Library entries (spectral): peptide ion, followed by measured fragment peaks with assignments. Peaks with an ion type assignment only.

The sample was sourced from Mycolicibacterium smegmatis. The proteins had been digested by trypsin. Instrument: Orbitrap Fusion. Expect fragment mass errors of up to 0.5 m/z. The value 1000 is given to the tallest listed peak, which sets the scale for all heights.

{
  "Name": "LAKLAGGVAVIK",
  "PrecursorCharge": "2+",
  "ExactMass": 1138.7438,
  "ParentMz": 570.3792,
  "ions": [[129.2, 1000, "y1-H2O"], [157.1, 194, "a2"], [185.1, 186, "b2"], [260.2, 116, "y2"], [359.4, 114, "y3"], [426.4, 219, "b4"], [478.4, 155, "y10++"], [497.3, 140, "b5"], [561.3, 216, "p-H2O++"], [586.3, 100, "y6"], [643.5, 261, "y7"], [714.4, 508, "y8"], [781.6, 119, "b9"], [827.6, 453, "y9"], [880.6, 101, "b10"], [955.8, 114, "y10"]]
}
Probability: 99%

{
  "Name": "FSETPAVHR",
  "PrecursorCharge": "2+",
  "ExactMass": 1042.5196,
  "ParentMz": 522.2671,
  "ions": [[175.1, 242, "y1"], [207.1, 232, "a2"], [217.1, 257, "b2-H2O"], [235.1, 156, "b2"], [290.3, 242, "y5++"], [295.2, 61, "y2-NH3"], [312.2, 133, "y2"], [346.1, 155, "b3-H2O"], [411.2, 81, "y3"], [482.4, 90, "y4"], [579.4, 1000, "y5"], [580.3, 168, "y5 isotope"], [680.4, 263, "y6"], [681.4, 90, "y6 isotope"], [791.4, 48, "y7-H2O"], [809.5, 229, "y7"], [810.5, 78, "y7 isotope"], [878.5, 57, "y8-H2O"], [896.5, 231, "y8"], [897.5, 67, "y8 isotope"]]
}
Probability: 99%